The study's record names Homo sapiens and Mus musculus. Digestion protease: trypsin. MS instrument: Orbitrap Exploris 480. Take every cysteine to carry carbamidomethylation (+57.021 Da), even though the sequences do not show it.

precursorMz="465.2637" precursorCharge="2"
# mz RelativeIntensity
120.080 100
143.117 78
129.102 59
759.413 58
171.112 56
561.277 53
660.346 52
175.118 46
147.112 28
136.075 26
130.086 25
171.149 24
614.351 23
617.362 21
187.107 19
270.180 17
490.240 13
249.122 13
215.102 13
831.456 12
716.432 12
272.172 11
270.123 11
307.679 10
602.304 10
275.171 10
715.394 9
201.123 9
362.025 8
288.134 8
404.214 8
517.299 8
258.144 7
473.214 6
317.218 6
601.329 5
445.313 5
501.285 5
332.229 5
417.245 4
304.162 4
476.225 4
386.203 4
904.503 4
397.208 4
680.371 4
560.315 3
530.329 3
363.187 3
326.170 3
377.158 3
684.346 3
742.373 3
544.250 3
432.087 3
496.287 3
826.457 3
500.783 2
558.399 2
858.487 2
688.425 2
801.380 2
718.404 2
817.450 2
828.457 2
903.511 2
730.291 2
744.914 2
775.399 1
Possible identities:
- AVVVAWER, very strong
Molecular formula: C43H68N12O11
Mass error: -0.2 ppm
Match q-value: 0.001
Precursor neutral mass: 928.513 Da
Order not shown by the fragments: none
Assignments:
143.117 a2
171.112 b2
175.118 y1
270.180 b3
304.162 y2
473.214 y3-NH3
490.240 y3
544.250 y4-NH3
561.277 y4
660.346 y5
759.413 y6
858.487 y7
Probable co-eluting peptide: VDVSLIER, charge 2, m/z 465.77; its peaks: b2 215.102, y3 417.245, y4 530.329, y5 617.362, y6 716.432, y7 831.456